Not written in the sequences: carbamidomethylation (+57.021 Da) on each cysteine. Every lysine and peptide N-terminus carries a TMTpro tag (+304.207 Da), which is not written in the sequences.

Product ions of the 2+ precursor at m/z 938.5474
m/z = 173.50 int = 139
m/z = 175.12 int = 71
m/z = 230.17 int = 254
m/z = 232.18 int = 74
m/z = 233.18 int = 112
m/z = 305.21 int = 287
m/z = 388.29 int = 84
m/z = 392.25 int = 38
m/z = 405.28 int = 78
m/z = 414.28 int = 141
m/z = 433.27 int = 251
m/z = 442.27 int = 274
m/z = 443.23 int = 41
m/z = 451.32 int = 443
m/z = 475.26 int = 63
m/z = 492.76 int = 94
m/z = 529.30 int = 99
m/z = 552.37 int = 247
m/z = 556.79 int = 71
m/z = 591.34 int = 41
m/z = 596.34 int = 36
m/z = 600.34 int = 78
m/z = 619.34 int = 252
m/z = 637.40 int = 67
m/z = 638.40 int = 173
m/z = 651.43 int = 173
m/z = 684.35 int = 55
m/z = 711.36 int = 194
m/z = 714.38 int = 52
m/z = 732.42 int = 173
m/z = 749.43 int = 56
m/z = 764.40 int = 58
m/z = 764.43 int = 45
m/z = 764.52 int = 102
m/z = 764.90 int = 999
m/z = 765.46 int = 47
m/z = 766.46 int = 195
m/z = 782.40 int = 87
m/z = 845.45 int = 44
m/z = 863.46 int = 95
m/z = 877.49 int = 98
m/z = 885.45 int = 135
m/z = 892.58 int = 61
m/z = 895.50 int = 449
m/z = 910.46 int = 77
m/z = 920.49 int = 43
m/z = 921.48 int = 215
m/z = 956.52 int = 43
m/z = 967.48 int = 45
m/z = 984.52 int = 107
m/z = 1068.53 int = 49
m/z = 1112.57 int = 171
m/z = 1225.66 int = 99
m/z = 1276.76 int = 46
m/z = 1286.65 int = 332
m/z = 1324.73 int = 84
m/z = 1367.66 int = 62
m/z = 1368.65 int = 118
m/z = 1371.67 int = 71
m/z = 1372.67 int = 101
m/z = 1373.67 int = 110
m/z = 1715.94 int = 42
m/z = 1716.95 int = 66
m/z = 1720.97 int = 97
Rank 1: HSAGGGNVQIVTK
Estimated probability: 99%
Modifications: only the fixed ones
Precursor mass error: -1.1 ppm
Cleavages seen: 10 of 12
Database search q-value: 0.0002
From protein: Microtubule-associated protein 2 (Map2, P15146)
Residues: 1719-1731
Observed mass: 1875.080 Da
Peaks accounted for:
ion	m/z
tag ion	305.21
a1	414.28
b1	442.27
b7^2	443.23
y1	451.32
b8^2	492.76
b2	529.30
y2	552.37
b9^2	556.79
b3	600.34
y3	651.43
b5	714.38
y4	764.52
b7	885.45
y5	892.58
a8	956.52
b8-NH3	967.48
b8	984.52
b9	1112.57
b10	1225.66
y10	1276.76
b11	1324.73

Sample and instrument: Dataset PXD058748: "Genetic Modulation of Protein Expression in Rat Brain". Organism(s): Rattus norvegicus. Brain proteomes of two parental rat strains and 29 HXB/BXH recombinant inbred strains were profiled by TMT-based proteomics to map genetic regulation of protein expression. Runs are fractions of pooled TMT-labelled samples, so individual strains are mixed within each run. Experimental condition: material: whole brain. Digestion of the proteins employed trypsin. The instrument in this experiment was Orbitrap Fusion; ions were fragmented by HCD.